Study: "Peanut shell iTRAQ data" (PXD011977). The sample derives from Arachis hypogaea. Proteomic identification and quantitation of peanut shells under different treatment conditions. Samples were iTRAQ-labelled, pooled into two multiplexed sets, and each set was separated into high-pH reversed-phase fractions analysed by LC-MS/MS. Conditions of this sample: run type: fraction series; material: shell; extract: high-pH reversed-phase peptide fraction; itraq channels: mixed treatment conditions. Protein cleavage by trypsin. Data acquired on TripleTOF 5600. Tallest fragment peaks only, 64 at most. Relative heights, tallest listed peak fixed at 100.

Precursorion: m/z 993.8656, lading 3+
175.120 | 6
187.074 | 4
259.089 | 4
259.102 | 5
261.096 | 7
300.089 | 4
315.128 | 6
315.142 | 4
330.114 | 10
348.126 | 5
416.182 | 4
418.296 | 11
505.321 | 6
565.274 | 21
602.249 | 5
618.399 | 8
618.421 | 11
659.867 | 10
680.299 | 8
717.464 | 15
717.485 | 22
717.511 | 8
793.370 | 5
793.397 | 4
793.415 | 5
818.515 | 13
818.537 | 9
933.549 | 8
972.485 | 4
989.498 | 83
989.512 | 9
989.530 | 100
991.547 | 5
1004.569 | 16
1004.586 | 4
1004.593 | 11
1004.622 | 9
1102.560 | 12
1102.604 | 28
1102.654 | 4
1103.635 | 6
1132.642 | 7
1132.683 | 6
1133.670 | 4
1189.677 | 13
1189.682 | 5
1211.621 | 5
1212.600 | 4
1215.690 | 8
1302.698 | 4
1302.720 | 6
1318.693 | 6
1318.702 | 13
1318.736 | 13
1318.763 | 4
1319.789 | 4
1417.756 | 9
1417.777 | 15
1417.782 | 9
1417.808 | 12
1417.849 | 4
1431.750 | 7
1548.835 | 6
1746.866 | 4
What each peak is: y1 +R 175.120; y4 +NFE 565.274; y5 +D 680.299; y6 +L 793.397; y8 +PV 989.498; y9 +L 1102.604; y10 +L 1215.690; y11 +S 1302.698; y12 +E 1431.750; b1 +(+304.21)-L 418.296; b2 +S 505.321; b3 +L 618.421; b4 +V 717.485; b5 +T 818.537; b6 +N(+0.98) 933.549; b7 +A 1004.593; b8 +Q 1132.642; b9 +G 1189.677; b10 +E 1318.702; b11 +V 1417.782; b12 +M 1548.835; y8-NH3 972.485; b14-H2O 1746.866; int. N(+0.98)AQ 315.128
Potential peptides:
#1 (+304.21)-LSLVTN(+0.98)AQGEVMESLLPVLDNFER | 98%
PTMs: an iTRAQ 8-plex tag on the N-terminus and deamidation on N6; Elemental formula: C124[13C]7H215N32[15N]O43S; Monoisotopic mass: 2978.5577 Da; Precursor error: +5.8 ppm; Intensity explained: 45%; Bonds covered: 20 of 23